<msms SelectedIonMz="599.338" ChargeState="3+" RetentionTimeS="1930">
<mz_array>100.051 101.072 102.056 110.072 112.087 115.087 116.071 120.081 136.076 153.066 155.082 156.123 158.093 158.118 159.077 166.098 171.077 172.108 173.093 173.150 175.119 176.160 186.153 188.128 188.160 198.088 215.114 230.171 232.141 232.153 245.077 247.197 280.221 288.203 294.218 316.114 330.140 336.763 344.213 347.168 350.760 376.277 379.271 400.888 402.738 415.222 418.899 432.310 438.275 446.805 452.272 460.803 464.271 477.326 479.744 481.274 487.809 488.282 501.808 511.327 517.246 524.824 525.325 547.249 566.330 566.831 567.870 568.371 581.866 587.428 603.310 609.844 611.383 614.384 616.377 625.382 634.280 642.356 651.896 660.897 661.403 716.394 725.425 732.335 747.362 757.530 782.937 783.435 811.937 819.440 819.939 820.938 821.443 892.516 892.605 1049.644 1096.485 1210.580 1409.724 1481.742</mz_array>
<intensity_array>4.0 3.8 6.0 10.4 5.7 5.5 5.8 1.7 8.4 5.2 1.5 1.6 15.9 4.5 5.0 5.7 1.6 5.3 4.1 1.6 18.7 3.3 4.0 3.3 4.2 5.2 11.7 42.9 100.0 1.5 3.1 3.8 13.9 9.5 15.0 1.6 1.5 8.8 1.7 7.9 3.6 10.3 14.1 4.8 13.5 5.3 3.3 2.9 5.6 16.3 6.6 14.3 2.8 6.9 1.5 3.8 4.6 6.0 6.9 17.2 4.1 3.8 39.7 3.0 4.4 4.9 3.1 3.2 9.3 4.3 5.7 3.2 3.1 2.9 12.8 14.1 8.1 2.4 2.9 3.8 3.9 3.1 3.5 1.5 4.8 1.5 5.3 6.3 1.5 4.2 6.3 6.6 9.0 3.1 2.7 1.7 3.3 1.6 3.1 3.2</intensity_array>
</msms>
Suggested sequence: [+229.1629]-K[+229.1629]LGYEISAEDGR (confidence 99%)
Modified residues: a TMT 6/10/11-plex tag on the N-terminus and a TMT 6/10/11-plex tag on K1
Chemical formula: C73[13C]8H132N18[15N]2O25
Calculated mass: 1794.9882 Da
Cleavages seen: 11 of 11
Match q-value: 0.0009
From protein: Tensin-2 (Tns2, Q8CGB6)
Position in protein: 843-854
Species: Mus musculus
Identified fragments: {"immonium E": 102.056, "immonium R-NH3": 112.087, "immonium Y": 136.076, "y1-NH3+": 158.093, "int. SA": 159.077, "y1+": 175.119, "y2-NH3+": 215.114, "intact tag": 230.171, "y2+": 232.141, "int. ED": 245.077, "b1++": 294.218, "int. AED": 316.114, "y3-NH3+": 330.140, "y3+": 347.168, "b2++": 350.760, "b3++": 379.271, "b4++": 460.803, "b5++": 525.325, "y5+": 547.249, "b6++": 581.866, "b1+": 587.428, "b7-H2O++": 616.377, "b7++": 625.382, "y6+": 634.280, "b8-H2O++": 651.896, "b8++": 660.897, "b8++ isotope": 661.403, "b9++": 725.425, "y7+": 747.362, "b3+": 757.530, "b10++": 782.937, "b10++ isotope": 783.435, "b5+": 1049.644, "y10+": 1096.485}

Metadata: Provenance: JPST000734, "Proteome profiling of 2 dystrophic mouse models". Sample organism: Mus musculus. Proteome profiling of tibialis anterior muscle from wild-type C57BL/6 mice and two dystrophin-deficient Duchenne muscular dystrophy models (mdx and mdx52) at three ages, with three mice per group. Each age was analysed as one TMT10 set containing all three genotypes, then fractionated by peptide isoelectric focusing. Sample details: strain: C57BL/6 background; material: tibialis anterior muscle; health: mixed: healthy and Duchenne muscular dystrophy models; time: 80 weeks of age; multiplexed genotypes: wild type, mdx, mdx52 (3 mice each); fraction: IEF fraction 62. Protein cleavage by trypsin. Which instrument and fragmentation? Q Exactive and HCD.